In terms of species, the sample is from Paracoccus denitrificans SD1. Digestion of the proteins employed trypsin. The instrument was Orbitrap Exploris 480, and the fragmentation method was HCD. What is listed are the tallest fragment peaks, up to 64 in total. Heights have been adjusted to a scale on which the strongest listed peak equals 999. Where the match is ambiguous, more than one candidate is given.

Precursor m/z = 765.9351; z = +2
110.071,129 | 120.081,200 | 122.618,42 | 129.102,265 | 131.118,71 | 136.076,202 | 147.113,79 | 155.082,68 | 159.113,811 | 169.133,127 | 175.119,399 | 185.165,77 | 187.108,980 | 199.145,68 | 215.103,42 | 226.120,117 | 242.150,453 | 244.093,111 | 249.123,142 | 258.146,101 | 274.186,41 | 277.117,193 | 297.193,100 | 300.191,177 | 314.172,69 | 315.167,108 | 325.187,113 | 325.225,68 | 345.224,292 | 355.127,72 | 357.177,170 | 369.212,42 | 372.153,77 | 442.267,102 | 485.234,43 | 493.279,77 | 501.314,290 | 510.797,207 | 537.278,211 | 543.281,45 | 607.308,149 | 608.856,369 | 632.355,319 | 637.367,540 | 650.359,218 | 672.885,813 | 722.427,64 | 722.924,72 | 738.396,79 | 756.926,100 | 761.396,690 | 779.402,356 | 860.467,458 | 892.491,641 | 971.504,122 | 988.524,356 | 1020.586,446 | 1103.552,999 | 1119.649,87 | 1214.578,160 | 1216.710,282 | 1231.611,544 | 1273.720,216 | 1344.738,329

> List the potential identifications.
1) SVAGPVKLELAQYR - 99%

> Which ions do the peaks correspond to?
187.108 is b2; 672.885 is y12++; 159.113 is a2; 761.396 is y6-H2O; 892.491 is y7; 637.367 is y11++; 1020.586 is y8; 175.119 is y1; 608.856 is y10++; 779.402 is y6; 1216.710 is y10; 650.359 is y5; 1273.720 is y11; 537.278 is y4; 510.797 is y8++; 136.076 is Imm-Y; 226.120 is internal-AGP; 325.187 is internal-VAGP; 315.167 is b4; 258.146 is b3; 756.926 is prec-H2O++; 1119.649 is y9; 493.279 is b6-H2O; 722.924 is y13++ isotope; 314.172 is internal-ELA; 155.082 is internal-GP; 325.225 is internal-PVK; 722.427 is y13++
Likely co-fragmented peptide: SVIQDQVEMGVAVR (2+), giving 274.186 is y2; 300.191 is b3; 345.224 is y3; 501.314 is y5; 543.281 is b5; 632.355 is y6; 860.467 is y8; 988.524 is y9; 1103.552 is y10; 1231.611 is y11